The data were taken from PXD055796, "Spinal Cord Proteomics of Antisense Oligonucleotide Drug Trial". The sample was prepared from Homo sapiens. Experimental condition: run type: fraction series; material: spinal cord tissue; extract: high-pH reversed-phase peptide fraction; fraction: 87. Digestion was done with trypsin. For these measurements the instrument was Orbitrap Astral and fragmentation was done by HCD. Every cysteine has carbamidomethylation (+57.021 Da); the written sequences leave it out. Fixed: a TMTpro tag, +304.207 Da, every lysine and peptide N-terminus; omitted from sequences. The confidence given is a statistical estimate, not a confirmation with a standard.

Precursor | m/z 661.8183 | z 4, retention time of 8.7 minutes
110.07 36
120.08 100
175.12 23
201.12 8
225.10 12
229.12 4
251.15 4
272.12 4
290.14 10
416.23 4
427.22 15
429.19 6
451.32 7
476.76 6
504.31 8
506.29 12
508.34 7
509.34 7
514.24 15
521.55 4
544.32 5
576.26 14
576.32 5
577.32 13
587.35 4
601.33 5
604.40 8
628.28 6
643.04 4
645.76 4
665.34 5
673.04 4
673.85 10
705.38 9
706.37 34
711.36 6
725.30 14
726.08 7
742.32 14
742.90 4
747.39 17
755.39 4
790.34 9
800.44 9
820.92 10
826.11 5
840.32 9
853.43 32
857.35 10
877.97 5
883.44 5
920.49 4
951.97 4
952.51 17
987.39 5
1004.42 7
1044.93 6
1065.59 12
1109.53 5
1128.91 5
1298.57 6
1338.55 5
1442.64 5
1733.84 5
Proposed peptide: SNAEFVIHSGFFFDNNSHDR
Posterior probability: 0.99
Mods: only the fixed ones | Formula: C112[13C]7H167N31[15N]2O36 | Bonds covered: 16 of 19 | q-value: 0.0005 | Protein match: Actin-histidine N-methyltransferase (SETD3, Q86TU7) | Position in protein: 317-336 | Taxon: Homo sapiens | Precursor neutral mass: 2643.244 Da
Fragment matches:
ion	m/z
imm. H	110.07
imm. F	120.08
y_1	175.12
int. HS	225.10
int. IH	251.15
y_2	290.14
int. HSGF	429.19
b_2	506.29
y_4	514.24
b_3	577.32
y_5	628.28
b_10-NH3²⁺	665.34
b_10²⁺	673.85
b_4	706.37
y_6-NH3	725.30
y_6	742.32
b_11²⁺	747.39
y_13²⁺	790.34
b_12²⁺	820.92
y_7-NH3	840.32
b_5	853.43
y_7	857.35
b_14²⁺	951.97
b_6	952.51
y_8-NH3	987.39
y_8	1004.42
b_7	1065.59
b_17²⁺	1109.53
y_10	1298.57
y_11-NH3	1338.55